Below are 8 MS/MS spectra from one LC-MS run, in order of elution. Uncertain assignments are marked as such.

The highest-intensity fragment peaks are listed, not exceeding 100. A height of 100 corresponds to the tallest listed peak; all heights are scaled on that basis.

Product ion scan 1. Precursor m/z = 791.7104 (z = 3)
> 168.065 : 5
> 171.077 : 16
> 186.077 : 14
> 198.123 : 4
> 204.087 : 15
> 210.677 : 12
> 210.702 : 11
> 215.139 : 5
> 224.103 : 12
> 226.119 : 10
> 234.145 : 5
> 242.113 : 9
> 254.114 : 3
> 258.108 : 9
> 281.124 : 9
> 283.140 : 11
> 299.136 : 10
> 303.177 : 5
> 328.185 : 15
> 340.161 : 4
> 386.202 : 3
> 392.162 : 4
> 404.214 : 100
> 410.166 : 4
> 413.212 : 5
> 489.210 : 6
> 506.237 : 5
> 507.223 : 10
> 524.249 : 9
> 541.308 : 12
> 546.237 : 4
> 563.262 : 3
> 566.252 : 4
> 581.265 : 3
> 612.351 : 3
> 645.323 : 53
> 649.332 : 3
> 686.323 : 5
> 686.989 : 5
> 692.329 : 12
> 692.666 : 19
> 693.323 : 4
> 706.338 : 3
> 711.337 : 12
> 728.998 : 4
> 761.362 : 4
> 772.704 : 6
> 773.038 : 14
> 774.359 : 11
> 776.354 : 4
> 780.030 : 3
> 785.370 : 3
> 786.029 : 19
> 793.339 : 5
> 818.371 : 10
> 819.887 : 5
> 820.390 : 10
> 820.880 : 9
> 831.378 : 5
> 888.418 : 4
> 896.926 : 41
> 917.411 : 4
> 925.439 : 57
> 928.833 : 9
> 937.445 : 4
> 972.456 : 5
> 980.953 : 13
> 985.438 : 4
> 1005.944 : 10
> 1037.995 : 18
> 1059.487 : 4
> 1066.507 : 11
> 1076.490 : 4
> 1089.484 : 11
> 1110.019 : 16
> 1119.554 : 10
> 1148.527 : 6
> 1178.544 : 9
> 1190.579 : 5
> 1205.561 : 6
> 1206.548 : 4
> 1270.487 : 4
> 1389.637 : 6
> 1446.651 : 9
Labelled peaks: 171.08 -> P[Oxidation]G internal, 198.12 -> PQ-CO internal, 224.10 -> b3-H2O, 226.12 -> PQ internal, 234.15 -> y2, 242.11 -> b3, 258.11 -> P[Oxidation]GS internal, 281.12 -> b4-H2O, 283.14 -> GPQ internal, 299.14 -> b4, 340.16 -> GPQG internal, 386.20 -> y4-H2O, 404.21 -> y4, 506.24 -> b6-H2O, 507.22 -> b6-NH3, 524.25 -> b6, 563.26 -> b7-H2O, 581.27 -> b7, 645.32 -> y7, 686.32 -> y15++, 711.34 -> y24+++, 772.70 -> y26+++, 773.04 -> y26+++ 13C, 774.36 -> y8, 786.03 -> parent-NH3+++, 819.89 -> y18++, 831.38 -> y9, 888.42 -> y20-NH3++, 896.93 -> y20++, 925.44 -> y21++, 980.95 -> y22-NH3++, 985.44 -> b23++, 1038.00 -> y23++, 1059.49 -> b13, 1066.51 -> y24++, 1089.48 -> y12, 1110.02 -> y25++
Putative IDs: {"GPSGPQGPGGPP[Oxidation]GPKGNSGEP[Oxidation]GAP[Oxidation]GSK": 0.60, "GPSGPQGP[Oxidation]GGPPGPKGNSGEP[Oxidation]GAP[Oxidation]GSK": 0.10}
Too few site-determining ions to place the modification firmly.

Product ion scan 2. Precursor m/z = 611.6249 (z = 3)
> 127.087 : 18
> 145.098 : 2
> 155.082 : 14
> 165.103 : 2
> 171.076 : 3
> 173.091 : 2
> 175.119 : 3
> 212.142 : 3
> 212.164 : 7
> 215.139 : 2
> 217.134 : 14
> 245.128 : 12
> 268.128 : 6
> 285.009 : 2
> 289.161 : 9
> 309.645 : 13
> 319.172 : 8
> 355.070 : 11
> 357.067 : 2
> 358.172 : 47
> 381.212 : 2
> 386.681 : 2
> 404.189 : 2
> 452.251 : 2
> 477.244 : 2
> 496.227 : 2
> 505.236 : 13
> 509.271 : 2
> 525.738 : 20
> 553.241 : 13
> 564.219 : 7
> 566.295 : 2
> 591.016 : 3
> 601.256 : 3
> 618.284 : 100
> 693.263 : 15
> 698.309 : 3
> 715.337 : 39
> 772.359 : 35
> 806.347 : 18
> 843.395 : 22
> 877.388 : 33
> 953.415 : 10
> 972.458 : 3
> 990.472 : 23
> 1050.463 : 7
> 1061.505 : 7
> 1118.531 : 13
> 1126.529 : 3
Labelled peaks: 127.09 -> a2, 155.08 -> b2, 171.08 -> P[Oxidation]G internal, 175.12 -> y1, 268.13 -> b3, 309.65 -> y6++, 319.17 -> y3, 358.17 -> y7++, 381.21 -> PP[Oxidation]GL internal, 386.68 -> y8++, 404.19 -> b5-H2O, 452.25 -> PP[Oxidation]GLA internal, 505.24 -> y5, 509.27 -> PP[Oxidation]GLAG internal, 553.24 -> b6, 601.26 -> y6-NH3, 618.28 -> y6, 698.31 -> y7-NH3, 715.34 -> y7, 772.36 -> y8, 843.40 -> y9, 877.39 -> b10, 972.46 -> b11-H2O, 990.47 -> b11, 1061.51 -> b12, 1118.53 -> b13
Putative IDs: {"GPP[Oxidation]GPMGPP[Oxidation]GLAGPP[Oxidation]GESGR": 0.65}

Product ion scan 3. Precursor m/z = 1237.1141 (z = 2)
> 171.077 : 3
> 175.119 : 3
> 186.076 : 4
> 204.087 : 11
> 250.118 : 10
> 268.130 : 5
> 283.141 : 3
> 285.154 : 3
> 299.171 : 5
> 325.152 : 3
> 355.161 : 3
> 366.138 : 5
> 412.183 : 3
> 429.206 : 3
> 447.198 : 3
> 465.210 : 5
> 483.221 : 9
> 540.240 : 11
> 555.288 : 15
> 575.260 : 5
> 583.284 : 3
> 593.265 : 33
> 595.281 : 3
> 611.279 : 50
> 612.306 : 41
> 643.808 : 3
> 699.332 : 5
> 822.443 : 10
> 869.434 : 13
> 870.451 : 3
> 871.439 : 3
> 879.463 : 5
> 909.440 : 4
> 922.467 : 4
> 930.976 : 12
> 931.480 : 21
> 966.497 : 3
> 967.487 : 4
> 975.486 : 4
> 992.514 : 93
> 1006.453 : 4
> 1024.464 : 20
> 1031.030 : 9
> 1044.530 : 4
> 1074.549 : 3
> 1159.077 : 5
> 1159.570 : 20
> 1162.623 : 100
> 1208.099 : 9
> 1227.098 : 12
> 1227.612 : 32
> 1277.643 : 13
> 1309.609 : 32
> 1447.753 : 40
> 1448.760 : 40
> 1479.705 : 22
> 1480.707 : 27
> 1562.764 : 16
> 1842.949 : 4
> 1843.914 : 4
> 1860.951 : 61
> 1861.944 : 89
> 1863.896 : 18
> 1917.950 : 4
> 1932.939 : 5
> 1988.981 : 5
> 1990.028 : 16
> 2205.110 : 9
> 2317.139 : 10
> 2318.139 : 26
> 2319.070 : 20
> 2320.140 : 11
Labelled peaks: no assignments
Putative IDs: unidentified

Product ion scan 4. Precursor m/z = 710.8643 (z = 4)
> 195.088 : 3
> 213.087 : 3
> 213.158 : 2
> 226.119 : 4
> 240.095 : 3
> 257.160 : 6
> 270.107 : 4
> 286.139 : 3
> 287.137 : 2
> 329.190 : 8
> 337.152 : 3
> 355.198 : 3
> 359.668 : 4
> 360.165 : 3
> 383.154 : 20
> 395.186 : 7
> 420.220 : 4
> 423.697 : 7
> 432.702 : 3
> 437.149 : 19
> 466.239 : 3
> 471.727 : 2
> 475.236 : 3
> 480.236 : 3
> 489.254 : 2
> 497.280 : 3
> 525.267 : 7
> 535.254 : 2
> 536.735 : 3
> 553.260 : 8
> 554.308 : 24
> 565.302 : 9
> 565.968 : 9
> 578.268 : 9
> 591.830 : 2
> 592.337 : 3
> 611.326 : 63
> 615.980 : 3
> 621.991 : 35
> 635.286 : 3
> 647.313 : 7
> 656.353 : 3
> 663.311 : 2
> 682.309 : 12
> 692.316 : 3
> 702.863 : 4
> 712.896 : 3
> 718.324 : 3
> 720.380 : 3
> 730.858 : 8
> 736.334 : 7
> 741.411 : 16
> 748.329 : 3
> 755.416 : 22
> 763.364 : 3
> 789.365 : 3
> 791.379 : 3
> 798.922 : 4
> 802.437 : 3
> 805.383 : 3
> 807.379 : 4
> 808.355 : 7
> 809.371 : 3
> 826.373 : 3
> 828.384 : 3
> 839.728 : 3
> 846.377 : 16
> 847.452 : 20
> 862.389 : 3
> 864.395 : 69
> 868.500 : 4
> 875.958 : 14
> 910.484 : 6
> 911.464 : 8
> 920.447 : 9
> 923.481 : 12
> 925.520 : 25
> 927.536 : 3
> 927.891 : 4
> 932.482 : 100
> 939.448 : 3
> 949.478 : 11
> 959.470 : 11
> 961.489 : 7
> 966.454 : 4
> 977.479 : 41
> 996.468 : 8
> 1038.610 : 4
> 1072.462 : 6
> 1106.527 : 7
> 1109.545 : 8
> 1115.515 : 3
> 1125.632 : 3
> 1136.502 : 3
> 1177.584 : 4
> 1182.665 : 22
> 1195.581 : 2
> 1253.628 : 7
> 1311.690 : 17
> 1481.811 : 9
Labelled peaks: no assignments
Putative IDs: no confident match

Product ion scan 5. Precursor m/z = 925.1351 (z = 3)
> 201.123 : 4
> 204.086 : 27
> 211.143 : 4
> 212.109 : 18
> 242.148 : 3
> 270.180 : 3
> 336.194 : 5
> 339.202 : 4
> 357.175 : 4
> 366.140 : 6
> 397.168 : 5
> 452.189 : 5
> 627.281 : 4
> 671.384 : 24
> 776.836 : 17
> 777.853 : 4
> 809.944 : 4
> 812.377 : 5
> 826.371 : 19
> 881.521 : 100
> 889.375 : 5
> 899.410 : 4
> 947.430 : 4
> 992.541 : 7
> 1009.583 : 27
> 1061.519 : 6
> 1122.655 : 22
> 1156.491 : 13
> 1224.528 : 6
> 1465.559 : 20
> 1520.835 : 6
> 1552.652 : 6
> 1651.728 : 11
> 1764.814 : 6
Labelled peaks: 211.14 -> PL internal, 242.15 -> IQ internal, 336.19 -> y6++, 339.20 -> IQP internal, 397.17 -> PP[Oxidation]GE internal, 452.19 -> b5, 627.28 -> b14++, 671.38 -> y6, 776.84 -> b17++, 826.37 -> b18++, 881.52 -> y8, 889.38 -> b10, 992.54 -> y9-NH3, 1009.58 -> y9, 1122.66 -> y10, 1156.49 -> b13, 1520.84 -> y14, 1552.65 -> b17, 1651.73 -> b18, 1764.81 -> b19
Putative IDs: {"GEAGHP[Oxidation]GPP[Oxidation]GP[Oxidation]PGPP[Oxidation]GEVIQPLPIQASR": 0.15, "GEAGHP[Oxidation]GP[Oxidation]PGPP[Oxidation]GPP[Oxidation]GEVIQPLPIQASR": 0.15}
Too few site-determining ions to place the modification firmly.

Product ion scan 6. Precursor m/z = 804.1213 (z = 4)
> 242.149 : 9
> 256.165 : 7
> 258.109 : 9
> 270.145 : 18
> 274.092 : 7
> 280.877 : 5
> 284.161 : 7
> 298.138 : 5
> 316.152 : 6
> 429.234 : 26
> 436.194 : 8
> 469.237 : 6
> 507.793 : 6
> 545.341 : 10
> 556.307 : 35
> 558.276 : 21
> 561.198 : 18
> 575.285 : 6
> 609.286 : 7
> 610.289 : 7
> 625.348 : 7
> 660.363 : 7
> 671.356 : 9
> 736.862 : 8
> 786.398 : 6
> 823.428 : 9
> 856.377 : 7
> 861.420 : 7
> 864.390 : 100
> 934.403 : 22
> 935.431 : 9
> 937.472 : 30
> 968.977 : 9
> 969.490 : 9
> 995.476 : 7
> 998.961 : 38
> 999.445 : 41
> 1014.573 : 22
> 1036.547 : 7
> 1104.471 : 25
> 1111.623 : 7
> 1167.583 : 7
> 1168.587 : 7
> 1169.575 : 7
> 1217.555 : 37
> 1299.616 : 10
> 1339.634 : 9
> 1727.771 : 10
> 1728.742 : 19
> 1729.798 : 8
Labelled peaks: 258.11 -> GSP[Oxidation] internal, 270.15 -> P[Oxidation]GV internal, 284.16 -> P[Oxidation]GL internal, 436.19 -> b5, 469.24 -> y7++, 545.34 -> y4, 561.20 -> P[Oxidation]GSMGD internal, 575.29 -> y9-H2O++, 609.29 -> b14++, 660.36 -> y5, 823.43 -> y6, 864.39 -> y15++, 934.40 -> b11, 937.47 -> y7, 998.96 -> y18++, 1036.55 -> y8, 1104.47 -> b13, 1167.58 -> y9, 1168.59 -> y9 13C, 1217.56 -> b14, 1339.63 -> y11, 1727.77 -> y15
Putative IDs: {"GHP[Oxidation]GAP[Oxidation]GPSGSP[Oxidation]GLP[Oxidation]GVP[Oxidation]GSMGDMVNYDEIKR": 0.35}

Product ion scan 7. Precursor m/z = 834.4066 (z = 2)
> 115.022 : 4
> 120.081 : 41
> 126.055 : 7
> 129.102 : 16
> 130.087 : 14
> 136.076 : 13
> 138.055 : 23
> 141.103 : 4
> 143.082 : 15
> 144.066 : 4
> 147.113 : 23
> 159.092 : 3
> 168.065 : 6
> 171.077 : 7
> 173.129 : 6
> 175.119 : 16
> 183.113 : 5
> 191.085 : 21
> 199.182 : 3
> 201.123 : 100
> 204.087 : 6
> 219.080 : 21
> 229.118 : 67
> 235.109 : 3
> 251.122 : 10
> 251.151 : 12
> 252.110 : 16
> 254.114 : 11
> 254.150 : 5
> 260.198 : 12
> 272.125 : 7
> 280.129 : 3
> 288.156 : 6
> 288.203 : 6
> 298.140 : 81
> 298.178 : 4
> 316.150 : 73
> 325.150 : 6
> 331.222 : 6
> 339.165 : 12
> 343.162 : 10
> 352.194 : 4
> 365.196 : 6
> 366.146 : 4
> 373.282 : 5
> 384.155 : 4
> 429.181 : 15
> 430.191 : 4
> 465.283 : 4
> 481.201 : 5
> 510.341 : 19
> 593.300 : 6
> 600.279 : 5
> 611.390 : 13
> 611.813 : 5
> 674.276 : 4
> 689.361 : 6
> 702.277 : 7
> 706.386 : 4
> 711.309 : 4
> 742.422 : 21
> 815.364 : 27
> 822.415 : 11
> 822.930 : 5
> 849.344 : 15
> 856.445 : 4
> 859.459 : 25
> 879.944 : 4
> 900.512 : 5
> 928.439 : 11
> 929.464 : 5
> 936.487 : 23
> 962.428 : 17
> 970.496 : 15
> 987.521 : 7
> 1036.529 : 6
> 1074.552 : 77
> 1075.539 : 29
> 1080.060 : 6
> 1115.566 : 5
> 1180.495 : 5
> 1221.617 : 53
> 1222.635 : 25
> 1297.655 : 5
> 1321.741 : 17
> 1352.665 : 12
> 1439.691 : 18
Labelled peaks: 120.08 -> imm F, 129.10 -> y1-H2O, 130.09 -> y1-NH3, 147.11 -> y1, 201.12 -> a2, 229.12 -> b2, 260.20 -> y2, 288.16 -> a3, 298.14 -> b3-H2O, 316.15 -> b3, 366.15 -> SMF internal, 373.28 -> y3, 429.18 -> b4-H2O, 465.28 -> THII internal, 510.34 -> y4, 611.39 -> y5, 742.42 -> y6
Putative IDs: {"DLSMFSQN[Deamidated]MTHIIK selected as M+2": 0.70, "DLSMFSQ[Deamidated]NMTHIIK selected as M+2": 0.15}

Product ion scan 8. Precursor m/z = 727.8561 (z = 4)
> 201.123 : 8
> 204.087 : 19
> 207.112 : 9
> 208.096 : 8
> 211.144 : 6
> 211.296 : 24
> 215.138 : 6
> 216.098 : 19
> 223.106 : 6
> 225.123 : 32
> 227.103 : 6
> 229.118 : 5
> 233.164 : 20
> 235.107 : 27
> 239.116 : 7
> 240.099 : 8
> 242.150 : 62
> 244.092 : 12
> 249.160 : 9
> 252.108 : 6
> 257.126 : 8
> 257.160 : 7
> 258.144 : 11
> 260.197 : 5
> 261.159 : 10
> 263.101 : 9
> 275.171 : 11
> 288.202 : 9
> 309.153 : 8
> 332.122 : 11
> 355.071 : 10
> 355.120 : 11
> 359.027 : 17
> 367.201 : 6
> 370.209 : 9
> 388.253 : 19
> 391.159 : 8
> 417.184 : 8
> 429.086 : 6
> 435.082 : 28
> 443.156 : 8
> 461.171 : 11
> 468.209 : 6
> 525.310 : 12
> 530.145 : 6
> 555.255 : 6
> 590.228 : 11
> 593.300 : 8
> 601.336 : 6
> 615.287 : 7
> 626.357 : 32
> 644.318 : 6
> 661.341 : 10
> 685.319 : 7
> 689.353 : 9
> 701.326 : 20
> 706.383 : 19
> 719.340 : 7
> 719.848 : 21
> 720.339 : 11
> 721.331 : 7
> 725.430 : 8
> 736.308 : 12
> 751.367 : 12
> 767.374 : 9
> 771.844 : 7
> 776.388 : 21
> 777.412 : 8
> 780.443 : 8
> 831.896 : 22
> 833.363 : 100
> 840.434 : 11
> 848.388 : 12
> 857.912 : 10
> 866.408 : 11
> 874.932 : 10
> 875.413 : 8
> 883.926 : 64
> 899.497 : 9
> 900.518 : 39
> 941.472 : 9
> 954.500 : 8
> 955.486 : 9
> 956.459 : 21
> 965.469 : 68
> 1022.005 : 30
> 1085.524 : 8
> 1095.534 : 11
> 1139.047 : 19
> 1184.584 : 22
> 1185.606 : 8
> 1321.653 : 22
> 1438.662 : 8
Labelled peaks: 225.12 -> b2-NH3, 242.15 -> b2, 257.16 -> y2-H2O, 258.14 -> y2-NH3, 275.17 -> y2, 370.21 -> b3, 388.25 -> y3, 391.16 -> QDF internal, 468.21 -> b4-NH3, 525.31 -> y4, 615.29 -> b5-NH3, 626.36 -> y5, 661.34 -> y11++, 701.33 -> b6-H2O, 719.34 -> b6, 720.34 -> b6 13C, 725.43 -> y6, 848.39 -> b7-H2O, 866.41 -> b7, 954.50 -> y8, 1085.52 -> y18-H2O++, 1184.58 -> y10, 1321.65 -> y11
Putative IDs: {"LQQDFSFLYSQLN[Deamidated]HTENDVTHLQK selected as M+2": 0.60, "LQQDFSFLYSQ[Deamidated]LNHTENDVTHLQK selected as M+2": 0.15, "LQQDFSFLYSQLNHTENDVTHLQK selected as M+3": 0.10}
The 1 Da shift has two readings: isotope or deamidation.

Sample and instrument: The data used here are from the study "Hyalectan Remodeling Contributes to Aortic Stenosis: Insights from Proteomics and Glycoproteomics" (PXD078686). Sample source (organism): Homo sapiens. Human aortic valve leaflets from heart transplant donors (controls) and from patients with calcific aortic valve disease, the latter split into noncalcified and calcified regions, were profiled by extracellular matrix proteomics to study hyalectan remodelling. This dataset holds the guanidine hydrochloride (core matrisome) extracts. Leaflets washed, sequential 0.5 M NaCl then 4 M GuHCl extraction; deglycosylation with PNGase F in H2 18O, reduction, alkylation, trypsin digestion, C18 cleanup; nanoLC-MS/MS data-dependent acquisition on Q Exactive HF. The enzyme used for digestion was trypsin. Run on Q Exactive HF, fragmented with HCD.